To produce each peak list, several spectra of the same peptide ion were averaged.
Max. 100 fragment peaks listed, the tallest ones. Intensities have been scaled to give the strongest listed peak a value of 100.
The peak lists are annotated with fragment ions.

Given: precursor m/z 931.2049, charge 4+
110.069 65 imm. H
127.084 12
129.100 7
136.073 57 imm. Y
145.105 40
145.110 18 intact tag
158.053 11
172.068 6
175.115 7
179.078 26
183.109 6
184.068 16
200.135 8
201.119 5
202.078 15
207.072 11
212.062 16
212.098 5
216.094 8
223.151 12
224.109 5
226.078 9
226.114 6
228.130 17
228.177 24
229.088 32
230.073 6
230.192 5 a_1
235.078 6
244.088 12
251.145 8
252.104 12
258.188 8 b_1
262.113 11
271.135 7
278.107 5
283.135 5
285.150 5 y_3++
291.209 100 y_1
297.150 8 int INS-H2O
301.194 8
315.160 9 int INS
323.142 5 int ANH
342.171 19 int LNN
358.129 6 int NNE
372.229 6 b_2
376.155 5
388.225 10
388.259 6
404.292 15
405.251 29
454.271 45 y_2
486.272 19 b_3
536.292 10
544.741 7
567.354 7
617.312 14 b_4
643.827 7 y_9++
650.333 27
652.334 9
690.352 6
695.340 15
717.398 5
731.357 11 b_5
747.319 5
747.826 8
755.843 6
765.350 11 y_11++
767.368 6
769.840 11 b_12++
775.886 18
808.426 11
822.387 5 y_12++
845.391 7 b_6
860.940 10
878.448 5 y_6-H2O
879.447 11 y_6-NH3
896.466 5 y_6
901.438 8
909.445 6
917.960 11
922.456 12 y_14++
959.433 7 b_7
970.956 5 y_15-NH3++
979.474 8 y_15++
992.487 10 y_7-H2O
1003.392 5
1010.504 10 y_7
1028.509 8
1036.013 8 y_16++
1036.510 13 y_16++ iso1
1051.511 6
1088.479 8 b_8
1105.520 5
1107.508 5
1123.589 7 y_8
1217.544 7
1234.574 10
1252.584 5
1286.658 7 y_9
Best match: [iTRAQ4plex]-LNNMNNNEQANHIINSLNNEYLNNGRDYK[iTRAQ4plex] - almost certain, 99%
Elemental formula: C150[13C]6H245N49[15N]2O53S; Calculated mass: 3720.7907 Da; Share of listed intensity explained: 45%

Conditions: The sample analysed here came from Plasmodium falciparum. The fragments were produced by HCD.